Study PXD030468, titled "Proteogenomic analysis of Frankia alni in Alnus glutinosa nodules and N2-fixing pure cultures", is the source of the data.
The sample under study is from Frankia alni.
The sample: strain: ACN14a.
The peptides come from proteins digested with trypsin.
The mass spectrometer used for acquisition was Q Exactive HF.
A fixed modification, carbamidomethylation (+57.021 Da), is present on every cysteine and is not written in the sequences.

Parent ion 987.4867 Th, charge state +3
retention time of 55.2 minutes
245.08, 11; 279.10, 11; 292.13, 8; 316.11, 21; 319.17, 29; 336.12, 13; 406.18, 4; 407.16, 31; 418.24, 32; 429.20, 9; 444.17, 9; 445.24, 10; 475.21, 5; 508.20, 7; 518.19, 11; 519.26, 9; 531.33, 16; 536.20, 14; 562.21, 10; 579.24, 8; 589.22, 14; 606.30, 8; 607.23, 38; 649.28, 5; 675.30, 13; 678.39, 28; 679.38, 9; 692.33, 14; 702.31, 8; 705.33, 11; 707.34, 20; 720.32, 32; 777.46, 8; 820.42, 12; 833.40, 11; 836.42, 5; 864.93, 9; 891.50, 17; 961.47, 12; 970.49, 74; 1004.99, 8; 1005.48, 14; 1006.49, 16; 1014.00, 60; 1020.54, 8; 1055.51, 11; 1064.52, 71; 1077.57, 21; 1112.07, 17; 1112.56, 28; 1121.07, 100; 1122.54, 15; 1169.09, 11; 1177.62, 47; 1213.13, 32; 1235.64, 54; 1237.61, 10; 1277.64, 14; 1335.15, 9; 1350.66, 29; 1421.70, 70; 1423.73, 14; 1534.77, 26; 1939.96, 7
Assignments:
ion	m/z
y3	319.17
y4	418.24
y5	531.33
y6	678.39
y7	777.46
y8	891.50
y9	1020.54
y10	1077.57
y12	1235.64
y13	1350.66
y14	1421.70
y15	1534.77
y16^2	836.42
y17^2	864.93
y19	1939.96
y19^2	970.49
y20^2	1014.00
y21^2	1064.52
y22^2	1121.07
y23^2	1177.62
y24^2	1213.13
y25^2	1277.64
y26^2	1335.15
b3	292.13
b4	407.16
b5	536.20
b6	607.23
b7	720.32
b8	833.40
y19-H2O^2	961.47
y20-H2O^2	1004.99
y20-NH3^2	1005.48
y21-H2O^2	1055.51
y22-H2O^2	1112.07
y22-NH3^2	1112.56
y23-NH3^2	1169.09
b5-H2O	518.19
b6-H2O	589.22
b7-H2O	702.31
b14-NH3^2	705.33
a5	508.20
a6	579.24
a7	692.33
int(DE)	245.08
int(YD)	279.10
int(DEA)	316.11
int(GYD)	336.12
int(PNGH)	406.18
int(DEAI)	429.20
int(PNGHI)	519.26
Possible identities:
- AGYDEAILTSPNGHIADGTGENVFIVSGR, firm
Molecular formula: C128H198N36O45 | Calculated monoisotopic mass: 2959.4312 Da | Error: +2.4 ppm | Bond coverage: 22 of 28 | Residues the ladder does not order: A1-Y3, P11-N12, G18-T19, S27-R29